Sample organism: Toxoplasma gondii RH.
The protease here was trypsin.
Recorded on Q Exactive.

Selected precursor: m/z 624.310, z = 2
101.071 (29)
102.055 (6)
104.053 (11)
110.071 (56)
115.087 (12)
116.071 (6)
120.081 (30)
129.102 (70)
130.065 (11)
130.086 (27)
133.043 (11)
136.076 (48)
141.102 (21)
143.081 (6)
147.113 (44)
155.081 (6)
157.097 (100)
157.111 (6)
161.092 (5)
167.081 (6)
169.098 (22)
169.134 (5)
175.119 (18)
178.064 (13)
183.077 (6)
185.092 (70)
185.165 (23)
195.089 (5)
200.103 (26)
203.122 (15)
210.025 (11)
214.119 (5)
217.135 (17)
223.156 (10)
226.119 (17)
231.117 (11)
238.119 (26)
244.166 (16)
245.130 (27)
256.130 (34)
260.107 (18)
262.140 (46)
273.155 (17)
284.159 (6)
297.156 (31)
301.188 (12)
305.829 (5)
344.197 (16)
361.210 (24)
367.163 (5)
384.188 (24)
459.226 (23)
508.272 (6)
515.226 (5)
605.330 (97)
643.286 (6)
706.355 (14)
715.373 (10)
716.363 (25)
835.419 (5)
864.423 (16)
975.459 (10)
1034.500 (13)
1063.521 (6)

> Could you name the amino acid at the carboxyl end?
Lysine, written K.

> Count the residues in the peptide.
It has 11 residues.

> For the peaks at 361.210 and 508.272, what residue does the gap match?
Here the gap is 147.062, a match for phenylalanine (F) with its residue mass of 147.068.

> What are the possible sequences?
SPAQMQPFVDK, almost certain

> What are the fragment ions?
y1 = 147.113 | y2 = 262.140 | y3 = 361.210 | y4 = 508.272 | y5 = 605.330 | y7 = 864.423 | y9 = 1063.521 | b2 = 185.092 | b3 = 256.130 | b4 = 384.188 | b5 = 515.226 | b6 = 643.286 | y1-H2O = 129.102 | y1-NH3 = 130.086 | y6-H2O = 715.373 | y6-NH3 = 716.363 | y8-NH3 = 975.459 | b2-H2O = 167.081 | b3-H2O = 238.119 | b4-NH3 = 367.163 | a2 = 157.097 | internal PA-CO = 141.102 | internal PA = 169.098 | internal AQ = 200.103 | internal PF-CO = 217.135 | internal QP = 226.119 | internal PF = 245.130 | internal QM = 260.107 | internal PAQ = 297.156 | internal PFV = 344.197 | internal PFVD = 459.226 | imm Q = 101.071 | imm M = 104.053 | imm F = 120.081

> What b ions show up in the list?
b2, b3, b4, b5 and b6.